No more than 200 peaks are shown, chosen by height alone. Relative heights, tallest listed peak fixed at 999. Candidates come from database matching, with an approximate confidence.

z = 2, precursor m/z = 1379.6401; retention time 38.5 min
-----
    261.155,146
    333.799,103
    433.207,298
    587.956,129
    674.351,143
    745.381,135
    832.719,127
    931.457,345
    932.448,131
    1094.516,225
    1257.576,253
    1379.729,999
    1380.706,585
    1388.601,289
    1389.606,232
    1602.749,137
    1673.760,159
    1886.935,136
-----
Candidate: NAGDSVTLNDVANVMYYGEAQIGDNK
Certainty: probable, 90%
PTMs: none | Chemical formula: C116H180N32O44S | Neutral mass: 2757.266 Da | Termini: one end was not made by the enzyme
Matched peaks:
261.155: y2
433.207: y4
674.351: y6
745.381: y7
931.457: y9
1094.516: y10
1257.576: y11
1388.601: y12
1389.606: y12 13C

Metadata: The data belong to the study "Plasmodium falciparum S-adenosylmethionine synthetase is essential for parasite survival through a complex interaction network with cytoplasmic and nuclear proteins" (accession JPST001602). Sample conditions: organism: Plasmodium falciparum; strain: NF54; extract: streptavidin pull-down of biotinylated proteins; method: nanoLC-MS/MS Orbitrap Exploris 480 DDA positive mode. Proteins were subjected to digestion with trypsin. The method of fragmentation was HCD.